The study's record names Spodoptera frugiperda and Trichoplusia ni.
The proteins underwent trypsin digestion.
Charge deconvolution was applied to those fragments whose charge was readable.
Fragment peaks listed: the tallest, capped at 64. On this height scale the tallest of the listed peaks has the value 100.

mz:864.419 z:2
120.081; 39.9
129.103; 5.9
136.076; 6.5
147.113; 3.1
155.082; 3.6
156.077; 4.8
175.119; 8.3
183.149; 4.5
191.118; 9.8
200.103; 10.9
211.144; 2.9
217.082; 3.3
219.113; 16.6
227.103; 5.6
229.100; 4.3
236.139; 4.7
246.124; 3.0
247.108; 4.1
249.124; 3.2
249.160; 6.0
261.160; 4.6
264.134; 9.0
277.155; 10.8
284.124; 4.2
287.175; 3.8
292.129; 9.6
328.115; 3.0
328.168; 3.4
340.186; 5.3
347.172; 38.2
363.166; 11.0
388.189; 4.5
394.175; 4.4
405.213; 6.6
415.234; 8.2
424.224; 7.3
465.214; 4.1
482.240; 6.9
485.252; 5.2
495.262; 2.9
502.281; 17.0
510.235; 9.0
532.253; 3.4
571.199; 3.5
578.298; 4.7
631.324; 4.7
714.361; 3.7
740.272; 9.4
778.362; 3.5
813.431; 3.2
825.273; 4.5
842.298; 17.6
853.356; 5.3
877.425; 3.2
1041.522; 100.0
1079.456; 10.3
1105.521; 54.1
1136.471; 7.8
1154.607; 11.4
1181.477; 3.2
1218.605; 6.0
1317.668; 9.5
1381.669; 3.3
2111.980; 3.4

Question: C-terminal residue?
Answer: Arginine, symbol R.

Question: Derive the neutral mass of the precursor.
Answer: Using (m/z − 1.00728) × 2, the mass is 1726.823 Da.

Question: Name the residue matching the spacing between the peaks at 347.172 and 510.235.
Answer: A difference of 163.063 is observed; it matches tyrosine (Y), residue mass 163.063.

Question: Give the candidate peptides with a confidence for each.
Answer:
- FAQYLPMVM[Oxidation]EPVMR, almost certain

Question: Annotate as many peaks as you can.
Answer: 120.081 = F immonium, 136.076 = Y immonium, 175.119 = y1, 191.118 = a2, 219.113 = b2, 328.168 = int PMV, 347.172 = b3, 363.166 = int AQY, 405.213 = int QYL, 482.240 = a4, 485.252 = y4-17, 502.281 = y4, 510.235 = b4, 631.324 = y5, 714.361 = y6-64, 778.362 = y6, 813.431 = y7-64, 877.425 = y7, 1041.522 = y9-64, 1105.521 = y9, 1154.607 = y10-64, 1218.605 = y10, 1317.668 = y11-64, 1381.669 = y11

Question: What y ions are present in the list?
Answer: y1, y4, y5, y6, y7, y9, y10 and y11.

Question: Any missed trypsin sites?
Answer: The peptide contains none.

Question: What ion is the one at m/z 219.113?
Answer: The peak at m/z 219.113 is b2: the first 2 residues (FA), charge 1+.